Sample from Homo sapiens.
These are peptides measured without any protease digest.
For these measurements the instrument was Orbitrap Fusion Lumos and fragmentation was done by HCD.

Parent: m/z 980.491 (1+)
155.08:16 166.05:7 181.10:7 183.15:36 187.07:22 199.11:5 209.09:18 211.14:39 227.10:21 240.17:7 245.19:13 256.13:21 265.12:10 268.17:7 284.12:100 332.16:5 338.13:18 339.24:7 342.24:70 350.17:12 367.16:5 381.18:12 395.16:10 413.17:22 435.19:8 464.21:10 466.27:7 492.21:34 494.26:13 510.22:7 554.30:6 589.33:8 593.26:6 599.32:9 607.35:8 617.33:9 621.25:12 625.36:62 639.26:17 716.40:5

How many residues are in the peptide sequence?
The peptide has 9 residues.

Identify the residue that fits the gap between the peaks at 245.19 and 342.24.
Observed 97.05, residue mass 97.05, matched to proline (P).

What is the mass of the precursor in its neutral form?
The expression (m/z − 1.00728) × 1 evaluates to 979.484 Da.

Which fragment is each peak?
245.19 is y2 | 342.24 is y3 | 625.36 is y6 | 227.10 is b2 | 510.22 is b5 | 639.26 is b6 | 607.35 is y6-H2O | 435.19 is b4-H2O | 492.21 is b5-H2O | 621.25 is b6-H2O | 199.11 is a2 | 284.12 is internal-EPG | 381.18 is internal-PEPG | 413.17 is internal-EPGE | 494.26 is internal-PGEPL

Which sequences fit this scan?
EPEPGEPLL
Assignment confidence: 99%

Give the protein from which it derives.
Selenocysteine-specific elongation factor (EEFSEC, P57772), residues 78 to 86.

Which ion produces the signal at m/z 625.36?
At m/z 625.36 the ion is y6, which denotes the last 6 residues (PGEPLL), charge 1+.

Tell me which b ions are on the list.
b2, b5 and b6.